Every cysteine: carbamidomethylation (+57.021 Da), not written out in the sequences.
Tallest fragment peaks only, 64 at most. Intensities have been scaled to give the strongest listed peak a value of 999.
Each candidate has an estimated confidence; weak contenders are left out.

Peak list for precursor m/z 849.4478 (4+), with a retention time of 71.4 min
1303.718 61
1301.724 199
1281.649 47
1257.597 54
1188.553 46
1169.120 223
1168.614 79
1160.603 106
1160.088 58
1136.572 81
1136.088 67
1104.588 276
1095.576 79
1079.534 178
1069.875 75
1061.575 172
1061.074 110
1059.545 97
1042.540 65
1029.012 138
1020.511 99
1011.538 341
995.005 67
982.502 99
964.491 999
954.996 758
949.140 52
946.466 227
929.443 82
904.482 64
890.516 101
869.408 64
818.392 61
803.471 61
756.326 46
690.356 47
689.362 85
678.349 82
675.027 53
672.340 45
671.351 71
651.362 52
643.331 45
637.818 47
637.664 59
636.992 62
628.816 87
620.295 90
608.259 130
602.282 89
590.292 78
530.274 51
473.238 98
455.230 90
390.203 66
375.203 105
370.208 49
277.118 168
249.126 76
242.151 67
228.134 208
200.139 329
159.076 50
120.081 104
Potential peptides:
1. NLFNTVEQLQSVLPNCHVPSNLSTESLLIK [90%]
Theoretical neutral mass: 3393.7602 Da | Cleavages seen: 13 of 29 | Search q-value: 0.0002 | From protein: Pre-mRNA-splicing factor cwf11 (cwf11, O94508) | Position in protein: 669-698 | Residues whose order the peaks leave open: N1-L2, N4-T5, P14-V18, P19-L22, S23-K30
Labelled peaks:
* 120.081 = Imm-F
* 200.139 = a2
* 228.134 = b2
* 242.151 = int(QL)
* 370.208 = int(QLQ)
* 375.203 = b3
* 590.292 = b5
* 608.259 = int(PNCHV)
* 636.992 = y17^3
* 651.362 = y12^2
* 671.351 = b6-H2O
* 672.340 = b6-NH3
* 689.362 = b6
* 818.392 = b7
* 890.516 = y8
* 929.443 = b8-NH3
* 946.466 = b8
* 954.996 = y17^2
* 1011.538 = y18^2
* 1059.545 = b9
* 1061.074 = y19^2
* 1061.575 = y19^2 M+1
* 1095.576 = y20-H2O^2
* 1104.588 = y20^2
* 1160.088 = y21-NH3^2
* 1168.614 = y21^2
* 1257.597 = b11-NH3
* 1301.724 = y12
Probably co-isolated: EFLTEPDLASYSVIIIDEAHER, charge 3, m/z 849.76; its peaks: b2 277.118, b3 390.203, b5 620.295, y6 756.326, y7 869.408

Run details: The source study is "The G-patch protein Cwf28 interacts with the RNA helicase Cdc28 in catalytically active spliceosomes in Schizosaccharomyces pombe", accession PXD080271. The specimen is from Schizosaccharomyces pombe. The study asks which proteins associate with the essential fission yeast G-patch protein Cwf28, to place it within the spliceosome. Native Cwf28-containing complexes were isolated by tandem affinity purification from a TAP-tagged strain and identified by LC-MS/MS. Two biological replicates were each measured in technical duplicate, with no control pulldown. Recorded for this sample: strain: h- cwf28-TAP::KanMX4; genotype: Cwf28 C-terminally TAP-tagged; material: tandem affinity purification eluate from cells; treatment: bait: Cwf28-TAP; medium: YE + 5S, 32 °C; extract: tandem affinity purification, tryptic digest. Protease used: trypsin. Fragmentation was carried out by HCD, with LTQ Orbitrap Elite as the instrument.